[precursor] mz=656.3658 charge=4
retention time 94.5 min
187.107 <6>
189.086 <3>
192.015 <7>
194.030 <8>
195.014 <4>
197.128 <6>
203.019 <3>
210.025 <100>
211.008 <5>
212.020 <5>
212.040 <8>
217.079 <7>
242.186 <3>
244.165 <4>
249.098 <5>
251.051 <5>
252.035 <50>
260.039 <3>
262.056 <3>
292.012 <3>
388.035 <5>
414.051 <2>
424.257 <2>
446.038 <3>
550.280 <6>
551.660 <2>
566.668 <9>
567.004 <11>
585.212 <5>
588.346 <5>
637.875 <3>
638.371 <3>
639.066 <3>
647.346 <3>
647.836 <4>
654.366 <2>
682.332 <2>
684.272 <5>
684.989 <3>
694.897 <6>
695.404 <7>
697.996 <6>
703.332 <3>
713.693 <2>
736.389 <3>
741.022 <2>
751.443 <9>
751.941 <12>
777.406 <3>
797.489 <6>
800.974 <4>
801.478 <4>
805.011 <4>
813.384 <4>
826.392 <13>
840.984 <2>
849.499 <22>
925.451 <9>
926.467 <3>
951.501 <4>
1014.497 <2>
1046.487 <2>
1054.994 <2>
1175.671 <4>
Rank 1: LKPDEGGEVPVLNVSYKPQKISPK 90%
Modifications: none; Molecular formula: C119H196N30O36; Bonds covered: 10 of 23; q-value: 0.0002; Precursor neutral mass: 2621.434 Da; Stretches of unproven order: L1-K2, P3-E8, S15-K17, P18-S22, P23-K24
Identified fragments:
| m/z | ion |
|---|---|
| 849.499 | y15++ |
| 826.392 | b8+ |
| 751.941 | y13++ isotope |
| 567.004 | y15+++ isotope |
| 751.443 | y13++ |
| 566.668 | y15+++ |
| 925.451 | b9+ |
| 695.404 | y12++ isotope |
| 797.489 | y7+ |
| 694.897 | y12++ |
| 585.212 | int(PDEGGE) |
| 588.346 | y10++ |
| 801.478 | y14++ isotope |
| 244.165 | y2+ |
| 800.974 | y14++ |
| 1175.671 | y10+ |
| 242.186 | b2+ |
| 638.371 | y11++ isotope |
| 637.875 | y11++ |
| 424.257 | int(PVLN) |
| 840.984 | y15-NH3++ |

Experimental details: The study covers Homo sapiens and Mus musculus. Digestion enzyme: trypsin. Analysis was carried out on Q Exactive.